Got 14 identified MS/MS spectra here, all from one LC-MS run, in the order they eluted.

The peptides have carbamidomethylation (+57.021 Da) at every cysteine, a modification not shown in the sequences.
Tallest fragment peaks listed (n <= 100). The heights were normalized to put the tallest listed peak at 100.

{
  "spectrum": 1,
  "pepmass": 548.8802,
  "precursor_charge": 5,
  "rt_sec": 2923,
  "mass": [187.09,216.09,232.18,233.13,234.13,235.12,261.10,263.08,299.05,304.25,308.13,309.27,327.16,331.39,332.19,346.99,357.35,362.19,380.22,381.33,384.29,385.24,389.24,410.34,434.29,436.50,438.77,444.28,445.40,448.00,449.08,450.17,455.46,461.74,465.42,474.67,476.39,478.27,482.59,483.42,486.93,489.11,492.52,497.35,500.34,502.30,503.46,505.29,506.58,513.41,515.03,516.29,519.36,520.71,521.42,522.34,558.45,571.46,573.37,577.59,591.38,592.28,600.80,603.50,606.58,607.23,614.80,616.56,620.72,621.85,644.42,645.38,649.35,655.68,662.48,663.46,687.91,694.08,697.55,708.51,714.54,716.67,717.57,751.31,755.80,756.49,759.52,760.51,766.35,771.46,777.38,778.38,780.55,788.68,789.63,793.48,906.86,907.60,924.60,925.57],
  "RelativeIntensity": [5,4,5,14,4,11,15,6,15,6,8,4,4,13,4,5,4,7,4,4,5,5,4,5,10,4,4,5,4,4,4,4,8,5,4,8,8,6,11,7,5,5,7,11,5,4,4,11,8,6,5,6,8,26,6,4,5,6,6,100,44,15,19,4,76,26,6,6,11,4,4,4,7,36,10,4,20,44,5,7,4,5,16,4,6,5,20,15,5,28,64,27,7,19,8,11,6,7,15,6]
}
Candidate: IFTNDADFSGITNDHKPAVSQVVHK
Confidence in the match: 0.99
Error: +1.1 ppm; Share of listed intensity explained: 47%; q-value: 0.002; Order not shown by the fragments: I1-F2, T3-N4, G10-P17, A18-V19, S20-Q21, V22-K25
What each peak is:
- 261.10: b2
- 434.29: y8++
- 476.39: b4
- 482.59: y4
- 577.59: y16+++
- 591.38: b5
- 592.28: b5 isotope
- 606.58: y17+++
- 655.68: y18+++
- 662.48: b6
- 663.46: b6 isotope
- 694.08: y19+++
- 697.55: y6
- 717.57: y20+++
- 759.52: b7-H2O
- 777.38: b7
- 778.38: b7 isotope
- 924.60: b8
- 925.57: b8 isotope

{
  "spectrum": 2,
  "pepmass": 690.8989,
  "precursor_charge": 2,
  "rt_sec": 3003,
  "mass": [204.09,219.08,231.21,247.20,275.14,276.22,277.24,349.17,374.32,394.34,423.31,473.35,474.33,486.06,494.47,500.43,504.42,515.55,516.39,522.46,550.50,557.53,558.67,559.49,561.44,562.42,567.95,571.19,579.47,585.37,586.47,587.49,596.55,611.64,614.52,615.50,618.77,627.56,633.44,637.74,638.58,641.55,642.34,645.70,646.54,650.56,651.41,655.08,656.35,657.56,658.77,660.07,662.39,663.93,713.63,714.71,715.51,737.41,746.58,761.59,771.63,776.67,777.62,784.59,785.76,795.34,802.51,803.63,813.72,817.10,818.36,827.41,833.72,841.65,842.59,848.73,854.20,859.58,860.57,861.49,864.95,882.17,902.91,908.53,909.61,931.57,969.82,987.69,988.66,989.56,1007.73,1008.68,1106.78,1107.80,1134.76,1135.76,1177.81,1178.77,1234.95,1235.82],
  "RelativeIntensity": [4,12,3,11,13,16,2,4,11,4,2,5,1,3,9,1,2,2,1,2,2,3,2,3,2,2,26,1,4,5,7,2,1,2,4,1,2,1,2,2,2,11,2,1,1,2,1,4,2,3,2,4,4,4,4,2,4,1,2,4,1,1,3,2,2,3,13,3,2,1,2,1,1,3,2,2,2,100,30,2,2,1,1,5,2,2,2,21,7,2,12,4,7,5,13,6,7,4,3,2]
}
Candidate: VFFKGSELVVAGK
Confidence in the match: 0.99
Error: +1.4 ppm; Share of listed intensity explained: 72%; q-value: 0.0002; Order not shown by the fragments: G12-K13
What each peak is:
- 204.09: y2
- 219.08: a2
- 247.20: b2
- 275.14: y3
- 374.32: y4
- 394.34: b3
- 473.35: y5
- 474.33: y5 isotope
- 494.47: y10++ or a4
- 504.42: b4-H2O
- 567.95: y11++
- 579.47: b5
- 586.47: y6
- 587.49: y6 isotope
- 641.55: y12++
- 715.51: y7
- 777.62: b7-H2O
- 795.34: b7
- 802.51: y8
- 803.63: y8 isotope
- 841.65: y9-H2O
- 859.58: y9
- 860.57: y9 isotope
- 908.53: b8
- 909.61: b8 isotope
- 987.69: y10
- 988.66: y10 isotope
- 1007.73: b9
- 1008.68: b9 isotope
- 1106.78: b10
- 1107.80: b10 isotope
- 1134.76: y11
- 1135.76: y11 isotope
- 1177.81: b11
- 1178.77: b11 isotope

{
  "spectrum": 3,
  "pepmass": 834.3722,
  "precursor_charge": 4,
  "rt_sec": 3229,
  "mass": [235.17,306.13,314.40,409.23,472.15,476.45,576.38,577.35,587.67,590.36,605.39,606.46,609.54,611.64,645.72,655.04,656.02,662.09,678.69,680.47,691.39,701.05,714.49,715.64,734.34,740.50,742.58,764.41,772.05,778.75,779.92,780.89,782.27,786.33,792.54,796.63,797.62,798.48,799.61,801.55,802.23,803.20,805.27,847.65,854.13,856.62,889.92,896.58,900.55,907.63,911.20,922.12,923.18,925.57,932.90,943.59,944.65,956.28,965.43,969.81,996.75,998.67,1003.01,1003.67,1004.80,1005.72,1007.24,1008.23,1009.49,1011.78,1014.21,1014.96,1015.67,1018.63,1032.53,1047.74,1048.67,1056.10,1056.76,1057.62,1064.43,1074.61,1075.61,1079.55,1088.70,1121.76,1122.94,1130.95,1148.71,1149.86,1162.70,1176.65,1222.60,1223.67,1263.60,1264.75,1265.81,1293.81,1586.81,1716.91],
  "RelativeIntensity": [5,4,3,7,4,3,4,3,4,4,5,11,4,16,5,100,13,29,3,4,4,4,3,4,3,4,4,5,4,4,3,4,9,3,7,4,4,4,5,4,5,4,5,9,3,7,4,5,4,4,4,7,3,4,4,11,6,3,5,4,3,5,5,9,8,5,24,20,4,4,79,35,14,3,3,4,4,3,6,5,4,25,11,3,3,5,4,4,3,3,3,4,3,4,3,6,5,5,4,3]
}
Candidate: LAKEYEATLEDCCAKEDPHACYATVFDK
Confidence in the match: 0.99
Error: -0.9 ppm; Share of listed intensity explained: 34%; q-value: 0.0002; Order not shown by the fragments: L1-Y5, A7-E10, C12-D17, C21-Y22, T24-V25, F26-K28
What each peak is:
- 409.23: y3
- 605.39: b5
- 606.46: y10++
- 609.54: y5
- 655.04: y11++
- 680.47: y6
- 734.34: b6
- 1003.67: y8
- 1014.21: b17++
- 1074.61: y9
- 1075.61: y9 isotope
- 1148.71: b10
- 1263.60: b11

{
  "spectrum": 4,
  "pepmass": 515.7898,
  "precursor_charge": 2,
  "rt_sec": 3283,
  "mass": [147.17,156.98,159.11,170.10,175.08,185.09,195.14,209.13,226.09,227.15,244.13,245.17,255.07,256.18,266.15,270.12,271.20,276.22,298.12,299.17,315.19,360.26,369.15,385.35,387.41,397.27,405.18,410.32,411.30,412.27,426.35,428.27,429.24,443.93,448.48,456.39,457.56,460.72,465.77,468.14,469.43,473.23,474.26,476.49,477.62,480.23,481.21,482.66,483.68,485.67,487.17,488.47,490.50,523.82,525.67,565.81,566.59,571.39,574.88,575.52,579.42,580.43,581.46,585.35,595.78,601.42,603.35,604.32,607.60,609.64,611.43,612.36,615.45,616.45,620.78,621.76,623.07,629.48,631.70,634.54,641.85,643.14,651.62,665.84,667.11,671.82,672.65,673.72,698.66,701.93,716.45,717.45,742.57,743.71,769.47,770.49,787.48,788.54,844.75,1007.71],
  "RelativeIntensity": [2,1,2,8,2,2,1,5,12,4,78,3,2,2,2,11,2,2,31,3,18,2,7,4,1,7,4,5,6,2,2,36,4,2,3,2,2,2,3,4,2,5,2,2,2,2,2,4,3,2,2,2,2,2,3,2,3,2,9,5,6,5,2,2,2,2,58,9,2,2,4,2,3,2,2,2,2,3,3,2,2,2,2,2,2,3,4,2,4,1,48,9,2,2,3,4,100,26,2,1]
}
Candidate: WKIPFDPK
Confidence in the match: 0.99
Error: +0.3 ppm; Share of listed intensity explained: 67%; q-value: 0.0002; Order not shown by the fragments: W1-K2, P4-D6
What each peak is:
- 147.17: y1
- 226.09: y2-H2O
- 244.13: y2
- 298.12: b2-NH3
- 315.19: b2
- 410.32: b3-H2O
- 411.30: b3-NH3
- 412.27: b3-NH3 isotope
- 428.27: b3
- 429.24: b3 isotope
- 585.35: y5-H2O
- 603.35: y5
- 604.32: y5 isotope
- 716.45: y6
- 717.45: y6 isotope
- 769.47: b6-H2O
- 770.49: b6-NH3
- 787.48: b6
- 788.54: b6 isotope

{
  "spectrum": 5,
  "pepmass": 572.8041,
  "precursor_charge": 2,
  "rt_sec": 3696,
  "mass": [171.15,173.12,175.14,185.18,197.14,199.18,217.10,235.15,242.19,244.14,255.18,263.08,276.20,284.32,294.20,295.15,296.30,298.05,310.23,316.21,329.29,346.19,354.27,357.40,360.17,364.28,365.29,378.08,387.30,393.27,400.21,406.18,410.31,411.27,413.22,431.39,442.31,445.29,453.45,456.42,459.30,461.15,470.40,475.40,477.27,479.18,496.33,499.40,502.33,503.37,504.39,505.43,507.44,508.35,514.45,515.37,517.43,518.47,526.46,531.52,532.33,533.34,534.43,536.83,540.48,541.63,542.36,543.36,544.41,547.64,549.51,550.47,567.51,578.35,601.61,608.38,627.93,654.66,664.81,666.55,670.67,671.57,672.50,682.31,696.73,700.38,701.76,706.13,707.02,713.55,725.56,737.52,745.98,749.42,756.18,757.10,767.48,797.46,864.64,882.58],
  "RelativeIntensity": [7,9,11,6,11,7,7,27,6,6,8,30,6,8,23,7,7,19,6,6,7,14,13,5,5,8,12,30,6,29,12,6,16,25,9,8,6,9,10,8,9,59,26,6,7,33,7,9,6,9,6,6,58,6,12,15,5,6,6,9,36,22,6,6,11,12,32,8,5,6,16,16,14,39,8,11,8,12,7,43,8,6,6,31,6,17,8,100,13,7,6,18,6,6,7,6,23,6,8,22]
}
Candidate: DFDTVPPVVR
Confidence in the match: 0.99
Error: +1.1 ppm; Share of listed intensity explained: 28%; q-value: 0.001; Order not shown by the fragments: P7-V9
What each peak is:
- 175.14: y1
- 235.15: a2
- 263.08: b2
- 360.17: b3-H2O
- 378.08: b3
- 461.15: b4-H2O
- 470.40: y4
- 479.18: b4
- 515.37: y9++
- 567.51: y5
- 578.35: b5
- 666.55: y6
- 749.42: y7-H2O
- 767.48: y7
- 882.58: y8

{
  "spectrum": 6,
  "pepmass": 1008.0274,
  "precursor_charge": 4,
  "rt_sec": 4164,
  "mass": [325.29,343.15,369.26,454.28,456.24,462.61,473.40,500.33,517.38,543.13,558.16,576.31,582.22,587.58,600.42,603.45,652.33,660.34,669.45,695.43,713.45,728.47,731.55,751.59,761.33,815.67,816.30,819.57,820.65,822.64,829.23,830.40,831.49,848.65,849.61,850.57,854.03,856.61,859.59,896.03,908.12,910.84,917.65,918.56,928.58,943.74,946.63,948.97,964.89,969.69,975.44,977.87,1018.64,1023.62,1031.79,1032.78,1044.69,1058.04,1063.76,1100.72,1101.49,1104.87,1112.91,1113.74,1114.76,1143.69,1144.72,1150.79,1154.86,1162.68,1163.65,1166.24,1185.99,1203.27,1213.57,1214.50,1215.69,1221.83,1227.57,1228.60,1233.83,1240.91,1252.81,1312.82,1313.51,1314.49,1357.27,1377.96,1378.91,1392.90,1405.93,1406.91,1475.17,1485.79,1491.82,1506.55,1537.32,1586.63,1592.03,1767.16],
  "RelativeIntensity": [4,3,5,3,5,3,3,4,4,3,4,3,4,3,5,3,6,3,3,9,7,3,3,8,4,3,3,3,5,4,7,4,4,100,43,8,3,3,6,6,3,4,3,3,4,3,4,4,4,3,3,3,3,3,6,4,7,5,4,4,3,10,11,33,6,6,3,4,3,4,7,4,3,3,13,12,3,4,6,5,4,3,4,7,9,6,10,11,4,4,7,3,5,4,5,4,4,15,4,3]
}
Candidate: STATISGLKPGVDYTITVYAVTGRGDSPASSKPVSINYR
Confidence in the match: 0.98
Error: -1.2 ppm; Share of listed intensity explained: 36%; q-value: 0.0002; Order not shown by the fragments: S1-L8, P10-V12, D13-I16, T17-Y19, A20-D26, S27-P28, S31-K32, V34-R39
What each peak is:
- 600.42: b7-H2O
- 731.55: b8
- 751.59: y6
- 848.65: y7
- 849.61: y7 isotope
- 859.59: b9
- 1031.79: y20++
- 1063.76: y9
- 1104.87: y21-NH3++
- 1112.91: b12
- 1150.79: y10
- 1213.57: y23++
- 1221.83: y11
- 1312.82: b26++
- 1405.93: y13
- 1406.91: y13 isotope

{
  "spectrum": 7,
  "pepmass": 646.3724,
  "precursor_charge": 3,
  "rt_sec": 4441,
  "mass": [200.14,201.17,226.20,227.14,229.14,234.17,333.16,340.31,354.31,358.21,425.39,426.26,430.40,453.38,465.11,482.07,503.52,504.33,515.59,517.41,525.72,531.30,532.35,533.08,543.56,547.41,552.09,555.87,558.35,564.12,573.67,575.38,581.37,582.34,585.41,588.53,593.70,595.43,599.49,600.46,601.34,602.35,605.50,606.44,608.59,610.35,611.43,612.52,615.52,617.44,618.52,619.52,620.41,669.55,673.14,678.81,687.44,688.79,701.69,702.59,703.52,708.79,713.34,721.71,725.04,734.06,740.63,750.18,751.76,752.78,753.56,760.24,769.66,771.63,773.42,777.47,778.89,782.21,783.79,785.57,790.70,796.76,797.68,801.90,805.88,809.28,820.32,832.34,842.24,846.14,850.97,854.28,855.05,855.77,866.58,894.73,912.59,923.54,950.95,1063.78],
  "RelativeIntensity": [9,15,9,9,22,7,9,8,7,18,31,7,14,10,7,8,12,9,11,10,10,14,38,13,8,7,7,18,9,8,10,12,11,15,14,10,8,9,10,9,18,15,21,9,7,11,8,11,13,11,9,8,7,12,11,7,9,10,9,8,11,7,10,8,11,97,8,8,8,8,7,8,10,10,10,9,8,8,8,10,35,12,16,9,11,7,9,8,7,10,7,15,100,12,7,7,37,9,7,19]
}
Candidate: LDEIEQVILVGGATRVPK
Confidence in the match: 0.99
Error: -2.0 ppm; Share of listed intensity explained: 32%; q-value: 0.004; Order not shown by the fragments: E5-V7, I8-V10, G11-K18
What each peak is:
- 201.17: a2
- 226.20: y2-H2O
- 229.14: b2
- 358.21: b3
- 555.87: y11++
- 582.34: y5-H2O or b5-H2O
- 605.50: y12++ or b11++
- 669.55: y13++ or b13++
- 734.06: y14++
- 785.57: y8
- 790.70: y15++
- 855.05: y16++
- 866.58: y9-H2O
- 912.59: y17++

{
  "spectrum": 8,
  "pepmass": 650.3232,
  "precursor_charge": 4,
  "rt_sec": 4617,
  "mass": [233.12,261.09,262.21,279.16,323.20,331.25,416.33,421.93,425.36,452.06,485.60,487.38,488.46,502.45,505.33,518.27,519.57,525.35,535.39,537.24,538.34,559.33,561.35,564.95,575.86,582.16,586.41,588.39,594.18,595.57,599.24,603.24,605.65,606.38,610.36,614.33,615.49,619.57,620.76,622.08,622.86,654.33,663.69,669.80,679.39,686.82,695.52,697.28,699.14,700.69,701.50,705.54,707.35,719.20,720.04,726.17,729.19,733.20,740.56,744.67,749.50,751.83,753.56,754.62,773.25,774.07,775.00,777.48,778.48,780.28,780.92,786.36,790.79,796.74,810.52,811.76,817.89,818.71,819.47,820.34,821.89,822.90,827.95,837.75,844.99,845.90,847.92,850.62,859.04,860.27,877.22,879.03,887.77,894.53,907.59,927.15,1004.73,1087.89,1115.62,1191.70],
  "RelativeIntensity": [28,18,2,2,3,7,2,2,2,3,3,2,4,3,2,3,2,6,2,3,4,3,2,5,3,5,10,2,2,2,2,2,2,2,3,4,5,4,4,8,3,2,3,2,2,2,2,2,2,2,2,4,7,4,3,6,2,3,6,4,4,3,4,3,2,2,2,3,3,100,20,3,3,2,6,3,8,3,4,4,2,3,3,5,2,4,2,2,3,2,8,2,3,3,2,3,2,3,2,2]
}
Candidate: FLYGEHVDGTAFVIFGVQDGDRR
Confidence in the match: 0.99
Error: -1.0 ppm; Share of listed intensity explained: 35%; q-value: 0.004; Order not shown by the fragments: F1-L2, Y3-E5, H6-V7, D8-D21
What each peak is:
- 233.12: a2
- 261.09: b2
- 331.25: y2
- 610.36: b5
- 780.28: y21+++
- 877.22: y16++

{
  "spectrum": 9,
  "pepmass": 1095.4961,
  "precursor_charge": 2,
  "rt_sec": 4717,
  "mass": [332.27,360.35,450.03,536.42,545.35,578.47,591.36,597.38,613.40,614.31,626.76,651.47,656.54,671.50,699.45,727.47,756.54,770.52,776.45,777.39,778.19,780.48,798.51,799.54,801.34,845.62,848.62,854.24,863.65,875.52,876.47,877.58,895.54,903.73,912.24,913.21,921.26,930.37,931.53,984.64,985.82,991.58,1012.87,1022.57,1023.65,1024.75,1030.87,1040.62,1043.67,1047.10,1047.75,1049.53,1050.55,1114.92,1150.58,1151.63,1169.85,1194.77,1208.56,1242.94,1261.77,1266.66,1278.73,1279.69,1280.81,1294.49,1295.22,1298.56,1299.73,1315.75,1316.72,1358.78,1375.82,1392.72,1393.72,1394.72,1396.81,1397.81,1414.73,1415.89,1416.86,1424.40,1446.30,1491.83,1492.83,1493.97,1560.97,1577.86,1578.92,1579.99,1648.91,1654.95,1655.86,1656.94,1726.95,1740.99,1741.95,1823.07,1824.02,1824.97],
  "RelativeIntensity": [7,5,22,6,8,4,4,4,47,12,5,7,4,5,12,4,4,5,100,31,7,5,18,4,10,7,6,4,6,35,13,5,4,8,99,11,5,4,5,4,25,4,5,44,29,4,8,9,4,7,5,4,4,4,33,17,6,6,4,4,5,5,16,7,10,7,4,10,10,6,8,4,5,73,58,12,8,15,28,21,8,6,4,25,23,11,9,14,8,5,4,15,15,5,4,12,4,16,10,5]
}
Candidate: GYFPAYVNQQFVYYCDR
Confidence in the match: 0.99
Error: +4.6 ppm; Share of listed intensity explained: 71%; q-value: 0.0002; Order not shown by the fragments: G1-Y2, C15-R17
What each peak is:
- 536.42: b5
- 613.40: y4
- 614.31: y4 isotope
- 671.50: a6
- 699.45: b6
- 770.52: a7
- 776.45: y5
- 777.39: y5 isotope
- 780.48: b7-H2O
- 798.51: b7
- 799.54: b7 isotope
- 863.65: y13++
- 875.52: y6
- 876.47: y6 isotope
- 895.54: b8-NH3
- 912.24: y14++
- 985.82: y15++
- 1022.57: y7
- 1023.65: y7 isotope
- 1040.62: b9
- 1150.58: y8
- 1278.73: y9
- 1279.69: y9 isotope
- 1315.75: b11
- 1392.72: y10
- 1393.72: y10 isotope
- 1396.81: b12-H2O
- 1397.81: b12-NH3
- 1414.73: b12
- 1415.89: b12 isotope
- 1491.83: y11
- 1492.83: y11 isotope
- 1577.86: b13
- 1578.92: b13 isotope
- 1654.95: y12
- 1655.86: y12 isotope
- 1740.99: b14
- 1741.95: b14 isotope
- 1823.07: y14
- 1824.02: y14 isotope

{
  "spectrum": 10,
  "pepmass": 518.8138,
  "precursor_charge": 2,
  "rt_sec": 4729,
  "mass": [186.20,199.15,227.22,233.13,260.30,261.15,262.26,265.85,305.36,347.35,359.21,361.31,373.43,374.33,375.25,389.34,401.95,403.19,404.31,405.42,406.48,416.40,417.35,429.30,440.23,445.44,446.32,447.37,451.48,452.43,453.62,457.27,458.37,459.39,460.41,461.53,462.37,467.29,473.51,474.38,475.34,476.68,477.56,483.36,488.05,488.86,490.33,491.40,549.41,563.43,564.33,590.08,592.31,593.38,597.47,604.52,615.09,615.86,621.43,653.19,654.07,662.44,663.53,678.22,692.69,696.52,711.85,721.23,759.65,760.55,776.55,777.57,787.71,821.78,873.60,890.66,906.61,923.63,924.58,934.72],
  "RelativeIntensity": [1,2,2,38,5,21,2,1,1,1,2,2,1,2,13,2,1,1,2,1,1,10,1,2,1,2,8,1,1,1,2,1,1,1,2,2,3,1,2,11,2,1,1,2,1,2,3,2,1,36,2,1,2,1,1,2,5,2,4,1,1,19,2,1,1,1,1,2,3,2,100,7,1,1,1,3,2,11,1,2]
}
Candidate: IFNVFGVIK
Confidence in the match: 0.99
Error: +1.3 ppm; Share of listed intensity explained: 75%; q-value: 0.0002; Order not shown by the fragments: none
What each peak is:
- 233.13: a2
- 260.30: y2
- 261.15: b2
- 359.21: y3
- 375.25: b3
- 416.40: y4
- 417.35: y4 isotope
- 446.32: a4
- 462.37: y8++
- 474.38: b4
- 475.34: b4 isotope
- 563.43: y5
- 564.33: y5 isotope
- 621.43: b5
- 662.44: y6
- 663.53: y6 isotope
- 776.55: y7
- 890.66: b8
- 923.63: y8
- 924.58: y8 isotope

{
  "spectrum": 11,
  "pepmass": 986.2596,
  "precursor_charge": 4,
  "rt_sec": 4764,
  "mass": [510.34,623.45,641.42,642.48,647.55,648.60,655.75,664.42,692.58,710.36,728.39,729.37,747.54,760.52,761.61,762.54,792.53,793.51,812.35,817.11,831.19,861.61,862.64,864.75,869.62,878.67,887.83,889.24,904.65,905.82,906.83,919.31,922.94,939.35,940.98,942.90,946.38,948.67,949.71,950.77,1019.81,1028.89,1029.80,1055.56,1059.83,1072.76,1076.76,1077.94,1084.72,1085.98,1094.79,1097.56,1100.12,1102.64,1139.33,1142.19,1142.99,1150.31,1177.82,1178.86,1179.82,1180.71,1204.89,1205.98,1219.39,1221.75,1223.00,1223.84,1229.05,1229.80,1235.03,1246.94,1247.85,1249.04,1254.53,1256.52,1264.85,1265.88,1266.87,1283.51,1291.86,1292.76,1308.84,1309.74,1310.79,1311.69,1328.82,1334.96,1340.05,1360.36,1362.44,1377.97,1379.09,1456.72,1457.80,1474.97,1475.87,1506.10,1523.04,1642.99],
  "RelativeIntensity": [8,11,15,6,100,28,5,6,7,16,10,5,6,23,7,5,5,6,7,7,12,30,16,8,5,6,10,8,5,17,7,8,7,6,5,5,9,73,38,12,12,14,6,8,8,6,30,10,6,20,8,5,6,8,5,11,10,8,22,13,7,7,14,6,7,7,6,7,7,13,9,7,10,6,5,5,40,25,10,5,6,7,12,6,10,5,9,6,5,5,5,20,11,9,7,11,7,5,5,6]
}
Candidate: EGFGHLSPTGNTEFWLGNEKIHLISTQSTIPYVLR
Confidence in the match: 0.99
Error: -0.5 ppm; Share of listed intensity explained: 55%; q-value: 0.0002; Order not shown by the fragments: E1-L6, P8-N11, T12-E13, L16-L23, P31-R35
What each peak is:
- 510.34: b5-H2O
- 623.45: b6-H2O
- 641.42: b6
- 642.48: b6 isotope
- 647.55: y5
- 648.60: y5 isotope
- 664.42: b13++
- 728.39: b7
- 729.37: b7 isotope
- 760.52: y6
- 761.61: y6 isotope
- 831.19: b15++
- 861.61: y7
- 862.64: y7 isotope
- 887.83: b16++ or b24-H2O+++
- 948.67: y8
- 949.71: y8 isotope
- 1076.76: y9
- 1077.94: y9 isotope
- 1097.56: b11
- 1177.82: y10
- 1178.86: y10 isotope
- 1180.71: b12-H2O
- 1235.03: y21++
- 1247.85: y11-NH3
- 1249.04: y11-NH3 isotope
- 1264.85: y11
- 1265.88: y11 isotope
- 1310.79: b13-NH3
- 1311.69: b13-NH3 isotope
- 1377.97: y12
- 1379.09: y12 isotope
- 1456.72: b14-H2O

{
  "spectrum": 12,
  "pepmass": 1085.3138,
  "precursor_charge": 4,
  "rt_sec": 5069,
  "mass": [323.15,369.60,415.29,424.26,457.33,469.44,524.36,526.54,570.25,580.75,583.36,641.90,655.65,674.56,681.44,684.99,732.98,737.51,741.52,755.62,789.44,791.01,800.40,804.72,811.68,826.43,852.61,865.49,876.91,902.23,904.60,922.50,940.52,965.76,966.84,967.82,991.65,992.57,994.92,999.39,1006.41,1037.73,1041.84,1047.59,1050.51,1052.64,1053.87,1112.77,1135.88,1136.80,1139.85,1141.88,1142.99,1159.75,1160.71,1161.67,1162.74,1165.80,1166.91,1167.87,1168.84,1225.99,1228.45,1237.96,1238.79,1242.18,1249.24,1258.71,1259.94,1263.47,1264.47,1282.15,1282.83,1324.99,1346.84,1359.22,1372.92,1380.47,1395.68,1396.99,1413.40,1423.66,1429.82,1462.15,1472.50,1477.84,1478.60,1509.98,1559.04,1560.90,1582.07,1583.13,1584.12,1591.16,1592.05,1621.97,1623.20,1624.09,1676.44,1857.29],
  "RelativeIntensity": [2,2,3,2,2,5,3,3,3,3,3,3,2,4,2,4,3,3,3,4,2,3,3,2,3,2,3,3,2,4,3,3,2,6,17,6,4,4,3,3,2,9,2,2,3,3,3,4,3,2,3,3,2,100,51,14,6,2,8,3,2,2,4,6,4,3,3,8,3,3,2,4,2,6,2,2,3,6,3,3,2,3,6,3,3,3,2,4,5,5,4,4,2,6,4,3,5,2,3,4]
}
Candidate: ILDDLSPHDQFNLISFSAEATKWKPLLVPASTENVNEAK
Confidence in the match: 0.90
Error: +1.0 ppm; Share of listed intensity explained: 37%; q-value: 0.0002; Order not shown by the fragments: I1-D4, L5-N12, S15-K24, P25-L27, P29-A30, T32-E33, N34-K39
What each peak is:
- 457.33: b4
- 674.56: y6
- 904.60: y8
- 991.65: y9
- 1159.75: y11
- 1160.71: y11 isotope
- 1258.71: y12
- 1395.68: b12
- 1472.50: y27++
- 1582.07: y15
- 1583.13: y15 isotope
- 1621.97: b14

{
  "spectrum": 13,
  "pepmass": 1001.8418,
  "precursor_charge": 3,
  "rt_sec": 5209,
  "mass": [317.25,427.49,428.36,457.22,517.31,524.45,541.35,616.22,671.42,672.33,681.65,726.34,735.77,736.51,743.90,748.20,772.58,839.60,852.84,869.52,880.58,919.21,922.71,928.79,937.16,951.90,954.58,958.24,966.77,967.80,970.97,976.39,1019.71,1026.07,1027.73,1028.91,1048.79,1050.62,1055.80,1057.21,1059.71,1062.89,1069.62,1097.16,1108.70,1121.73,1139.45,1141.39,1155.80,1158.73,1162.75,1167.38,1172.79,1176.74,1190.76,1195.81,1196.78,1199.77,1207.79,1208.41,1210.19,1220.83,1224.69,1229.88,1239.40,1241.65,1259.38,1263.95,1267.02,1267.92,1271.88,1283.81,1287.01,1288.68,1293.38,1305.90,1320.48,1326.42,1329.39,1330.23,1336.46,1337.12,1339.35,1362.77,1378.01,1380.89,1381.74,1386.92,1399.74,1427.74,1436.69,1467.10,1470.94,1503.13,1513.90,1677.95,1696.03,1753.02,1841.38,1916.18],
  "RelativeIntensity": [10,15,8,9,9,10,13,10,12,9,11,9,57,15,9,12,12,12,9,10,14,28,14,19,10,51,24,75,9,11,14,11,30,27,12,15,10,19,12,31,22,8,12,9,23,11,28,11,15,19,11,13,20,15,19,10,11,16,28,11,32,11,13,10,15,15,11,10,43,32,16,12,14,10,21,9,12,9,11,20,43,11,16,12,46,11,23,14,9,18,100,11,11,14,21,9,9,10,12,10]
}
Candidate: TIISSSNENLVQNLKETLQETAQETVN
Confidence in the match: 0.99
Error: -0.3 ppm; Share of listed intensity explained: 22%; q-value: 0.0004; Order not shown by the fragments: T1-S6, N7-L10, Q12-L14, E16-L18, T21-A22, T25-V26
What each peak is:
- 1019.71: y9
- 1057.21: b19++
- 1059.71: b10
- 1121.73: b20++
- 1158.73: b11
- 1207.79: b22++
- 1208.41: y21++
- 1271.88: b23++
- 1336.46: b24++
- 1362.77: y12
- 1378.01: b25-H2O++
- 1436.69: b26++
- 1513.90: b14

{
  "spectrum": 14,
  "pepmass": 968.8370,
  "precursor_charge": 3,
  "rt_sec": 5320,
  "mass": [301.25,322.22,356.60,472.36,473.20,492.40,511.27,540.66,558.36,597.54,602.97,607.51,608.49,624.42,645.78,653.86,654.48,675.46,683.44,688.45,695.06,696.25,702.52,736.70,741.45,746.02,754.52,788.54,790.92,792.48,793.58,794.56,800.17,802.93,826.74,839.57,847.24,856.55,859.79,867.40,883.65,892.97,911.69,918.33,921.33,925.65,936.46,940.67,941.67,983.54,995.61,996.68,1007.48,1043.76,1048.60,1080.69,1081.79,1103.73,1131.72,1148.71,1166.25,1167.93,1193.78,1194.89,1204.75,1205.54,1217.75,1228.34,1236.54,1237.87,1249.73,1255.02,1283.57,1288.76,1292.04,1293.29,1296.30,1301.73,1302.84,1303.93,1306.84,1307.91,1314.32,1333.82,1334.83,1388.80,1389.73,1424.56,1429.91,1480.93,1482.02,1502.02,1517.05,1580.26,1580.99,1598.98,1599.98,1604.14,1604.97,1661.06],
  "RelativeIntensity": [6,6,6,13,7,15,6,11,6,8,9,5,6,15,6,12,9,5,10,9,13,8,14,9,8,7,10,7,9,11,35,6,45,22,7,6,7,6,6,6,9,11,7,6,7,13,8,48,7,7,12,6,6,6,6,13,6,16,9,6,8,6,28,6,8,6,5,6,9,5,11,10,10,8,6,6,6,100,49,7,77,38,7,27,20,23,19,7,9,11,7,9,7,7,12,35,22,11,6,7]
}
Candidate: LPWARPLTEELPLSPTYFGEDGIFR
Confidence in the match: 0.99
Error: +1.2 ppm; Share of listed intensity explained: 57%; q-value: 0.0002; Order not shown by the fragments: L1-W3, A4-R5, P6-E9, G19-D21, G22-I23, F24-R25
What each peak is:
- 322.22: y2
- 492.40: y4
- 597.54: b10++
- 602.97: y10++
- 624.42: b5
- 695.06: y12++
- 702.52: b12++
- 793.58: y7
- 794.56: y7 isotope
- 800.17: y14++
- 802.93: b14++
- 856.55: y15++
- 921.33: y16++
- 940.67: y8
- 941.67: y8 isotope
- 1103.73: y9
- 1193.78: b10
- 1194.89: b10 isotope
- 1204.75: y10
- 1255.02: y22++
- 1288.76: b11-H2O
- 1301.73: y11
- 1302.84: y11 isotope
- 1306.84: b11
- 1307.91: b11 isotope
- 1388.80: y12
- 1389.73: y12 isotope
- 1502.02: y13
- 1517.05: b13
- 1598.98: y14
- 1599.98: y14 isotope
- 1604.14: b14
- 1604.97: b14 isotope

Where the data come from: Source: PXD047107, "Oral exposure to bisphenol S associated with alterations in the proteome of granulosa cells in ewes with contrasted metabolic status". This sample is of Ovis aries origin. The study examines how chronic oral bisphenol S exposure (0 or 50 µg/kg/day) affects the granulosa cell proteome of ewes on restricted or well-fed diets, in a 2x2 design with 4 pooled biological replicates per group. Experimental condition: strain: Ile-de-France; material: granulosa cells from preovulatory follicles; fraction: gel band 1. Cleavage enzyme: trypsin. MS used: LTQ Orbitrap Velos. Fragment tolerance: 0.5 m/z.